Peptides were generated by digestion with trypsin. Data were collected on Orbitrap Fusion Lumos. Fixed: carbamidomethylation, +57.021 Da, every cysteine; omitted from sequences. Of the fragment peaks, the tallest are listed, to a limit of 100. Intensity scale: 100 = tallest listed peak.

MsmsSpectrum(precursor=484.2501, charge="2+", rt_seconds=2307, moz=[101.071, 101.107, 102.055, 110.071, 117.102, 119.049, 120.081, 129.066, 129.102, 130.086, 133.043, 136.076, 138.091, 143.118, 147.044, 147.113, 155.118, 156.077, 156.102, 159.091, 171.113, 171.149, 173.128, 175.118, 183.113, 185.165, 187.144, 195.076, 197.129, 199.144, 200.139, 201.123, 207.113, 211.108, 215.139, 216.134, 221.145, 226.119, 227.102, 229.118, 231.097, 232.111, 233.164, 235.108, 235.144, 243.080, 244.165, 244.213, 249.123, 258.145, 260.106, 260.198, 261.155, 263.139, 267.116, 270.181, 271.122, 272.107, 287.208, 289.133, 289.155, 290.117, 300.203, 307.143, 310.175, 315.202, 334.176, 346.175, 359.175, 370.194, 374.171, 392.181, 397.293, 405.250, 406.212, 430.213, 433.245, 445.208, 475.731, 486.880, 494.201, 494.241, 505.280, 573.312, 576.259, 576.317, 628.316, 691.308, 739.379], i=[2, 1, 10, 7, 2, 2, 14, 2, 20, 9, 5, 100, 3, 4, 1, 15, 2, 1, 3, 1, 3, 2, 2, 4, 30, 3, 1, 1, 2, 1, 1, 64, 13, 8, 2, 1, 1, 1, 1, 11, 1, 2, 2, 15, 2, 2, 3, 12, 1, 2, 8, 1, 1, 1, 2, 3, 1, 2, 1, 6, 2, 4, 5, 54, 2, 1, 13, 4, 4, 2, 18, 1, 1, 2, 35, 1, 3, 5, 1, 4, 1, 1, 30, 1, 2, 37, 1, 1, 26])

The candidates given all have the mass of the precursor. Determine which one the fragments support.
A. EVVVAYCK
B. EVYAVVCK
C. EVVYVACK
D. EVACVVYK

Final answer: B, EVYAVVCK. How many b and y ions match? 6 for A, 9 for B, 5 for C and 5 for D.

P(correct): 99%
Peaks accounted for: y1 = 147.113; y2 = 307.143; y3 = 406.212; y4 = 505.280; y5 = 576.317; y6 = 739.379; y6(2+) = 370.194; b2 = 229.118; b3 = 392.181; y1-18 = 129.102; y1-17 = 130.086; y2-18 = 289.133; y2-17 = 290.117; b2-18 = 211.108; b3-18 = 374.171; b4-18 = 445.208; a1 = 102.055; a2 = 201.123; precursor-17(2+) = 475.731; int AV-28 = 143.118; int AV = 171.113; int VV-28 = 171.149; int VV = 199.144; int YA-28 = 207.113; int VC-28 = 232.111; int YA = 235.108; int VY-28 = 235.144; int VC = 260.106; int VY = 263.139; int AVV = 270.181; int VYA = 334.176; int VVC = 359.175; int AVVC = 430.213; int VYAV = 433.245; K immonium = 101.107; C(cam) immonium = 133.043; Y immonium = 136.076